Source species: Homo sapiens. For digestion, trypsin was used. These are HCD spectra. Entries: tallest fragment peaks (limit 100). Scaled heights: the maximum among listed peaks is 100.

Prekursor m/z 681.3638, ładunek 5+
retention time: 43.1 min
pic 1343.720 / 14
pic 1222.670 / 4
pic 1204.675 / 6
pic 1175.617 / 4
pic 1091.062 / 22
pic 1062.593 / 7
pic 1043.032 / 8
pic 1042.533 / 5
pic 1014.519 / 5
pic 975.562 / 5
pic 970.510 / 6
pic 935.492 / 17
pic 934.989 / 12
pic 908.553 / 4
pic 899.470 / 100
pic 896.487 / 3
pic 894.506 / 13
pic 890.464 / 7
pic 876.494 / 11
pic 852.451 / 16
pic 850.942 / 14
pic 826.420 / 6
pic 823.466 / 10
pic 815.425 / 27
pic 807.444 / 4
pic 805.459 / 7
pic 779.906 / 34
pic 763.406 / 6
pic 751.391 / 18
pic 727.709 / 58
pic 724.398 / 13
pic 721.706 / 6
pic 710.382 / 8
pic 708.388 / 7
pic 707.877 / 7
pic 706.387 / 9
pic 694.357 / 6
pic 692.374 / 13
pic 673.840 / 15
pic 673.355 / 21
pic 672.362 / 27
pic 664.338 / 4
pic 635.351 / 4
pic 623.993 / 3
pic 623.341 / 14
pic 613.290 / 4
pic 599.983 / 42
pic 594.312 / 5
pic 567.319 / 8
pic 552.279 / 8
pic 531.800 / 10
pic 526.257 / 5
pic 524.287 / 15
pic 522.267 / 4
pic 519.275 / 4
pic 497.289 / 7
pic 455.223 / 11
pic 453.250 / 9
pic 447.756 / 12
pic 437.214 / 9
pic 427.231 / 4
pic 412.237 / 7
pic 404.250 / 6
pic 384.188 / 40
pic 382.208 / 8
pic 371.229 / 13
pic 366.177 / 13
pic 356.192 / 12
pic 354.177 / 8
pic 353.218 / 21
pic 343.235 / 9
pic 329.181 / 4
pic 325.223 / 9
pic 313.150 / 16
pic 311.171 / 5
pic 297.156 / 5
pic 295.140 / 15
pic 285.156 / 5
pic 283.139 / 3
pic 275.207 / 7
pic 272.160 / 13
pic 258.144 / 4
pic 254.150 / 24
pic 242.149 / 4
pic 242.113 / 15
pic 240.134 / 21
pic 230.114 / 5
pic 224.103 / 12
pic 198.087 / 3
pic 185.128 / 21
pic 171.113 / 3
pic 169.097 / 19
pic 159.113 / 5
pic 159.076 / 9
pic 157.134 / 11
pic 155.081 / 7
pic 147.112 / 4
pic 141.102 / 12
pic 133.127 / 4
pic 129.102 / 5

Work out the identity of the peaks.
y1 = 147.11, y2 = 275.21, y3 = 404.25, y4 = 519.28, y10 = 1175.62, y12 = 1343.72, y12++ = 672.36, y13++ = 707.88, y14++ = 751.39, y15++ = 779.91, y16++ = 815.43, y17++ = 850.94, y18++ = 899.47, y18+++ = 599.98, y19++ = 934.99, y20++ = 970.51, y22++ = 1042.53, y23++ = 1091.06, y23+++ = 727.71, b2 = 185.13, b3 = 272.16, b4 = 371.23, b9 = 724.40, b10 = 823.47, b11 = 894.51, b15 = 1222.67, y1-H2O = 129.10, y18-H2O++ = 890.46, b3-H2O = 254.15, b4-H2O = 353.22, b8-H2O = 635.35, b9-H2O = 706.39, b10-H2O = 805.46, b11-H2O = 876.49, b12-H2O = 975.56, b13-H2O = 1062.59, b15-H2O = 1204.68, a2 = 157.13, a4 = 343.24, internal PA-CO = 141.10, internal PG = 155.08, internal AS = 159.08, internal PA = 169.10, internal AV = 171.11, internal PGS-H2O = 224.10, internal SAA = 230.11, internal AAP = 240.13, internal PGS = 242.11, internal AVA = 242.15, internal EK = 258.14, internal PAGG = 283.14, internal GGAV = 285.16, internal AAPG = 297.16, internal AAPA = 311.17, internal APGS = 313.15, internal AVSA = 329.18, internal PAGGA = 354.18, internal PGSAA = 384.19, internal PAAGSA = 455.22, y19++ 13C = 935.49, y22++ 13C = 1043.03

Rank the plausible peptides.
LASVPAGGAVAVSAAPGSAAPAAGSAPAAAEEKKDEKK
Conf.: confident
Other candidates: none

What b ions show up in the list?
b2, b3, b4, b9, b10, b11 and b15.